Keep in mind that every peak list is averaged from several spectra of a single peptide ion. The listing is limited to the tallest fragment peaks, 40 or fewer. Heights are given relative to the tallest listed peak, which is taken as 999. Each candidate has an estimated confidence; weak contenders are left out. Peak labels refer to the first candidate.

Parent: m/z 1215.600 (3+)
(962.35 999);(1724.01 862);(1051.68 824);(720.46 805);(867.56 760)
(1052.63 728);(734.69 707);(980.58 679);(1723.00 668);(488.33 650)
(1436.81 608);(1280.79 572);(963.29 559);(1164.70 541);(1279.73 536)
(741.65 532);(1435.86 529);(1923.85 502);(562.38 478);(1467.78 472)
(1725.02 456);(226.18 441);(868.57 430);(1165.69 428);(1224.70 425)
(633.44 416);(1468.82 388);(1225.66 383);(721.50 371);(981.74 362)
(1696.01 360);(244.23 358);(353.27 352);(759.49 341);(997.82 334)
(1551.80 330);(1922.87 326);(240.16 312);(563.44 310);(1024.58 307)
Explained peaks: 562.38: y6, 633.44: y7, 720.46: y8, 867.56: y9, 980.58: y10, 1051.68: y11, 1164.70: y12, 1279.73: y13, 1435.86: y15, 962.35: y20²⁺, 997.82: y21²⁺, 1024.58: b8, 1224.70: b10, 1467.78: b12, 734.69: b12²⁺, 1723.00: b15, 721.50: y8 isotope, 868.57: y9 isotope, 981.74: y10 isotope, 1165.69: y12 isotope, 1225.66: b10 isotope, 1468.82: b12 isotope, 1724.01: b15 isotope
First choice: LAFEDREYTVQDLAAPGAFDGVDIALFSAGGSVSR - very likely, 90%
Chemical formula: C162H246N42O54 | Intensity explained: 62% | Cleavages seen: 14 of 34 | Order taken from the database: L1-Y8, T9-V10, Q11-D12, L13-A14, P16-D20, G21-V22, G30-R35

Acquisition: The sample derives from Zea mays. Fragmented using HCD. The fragment scans are low resolution (about ±0.5 m/z).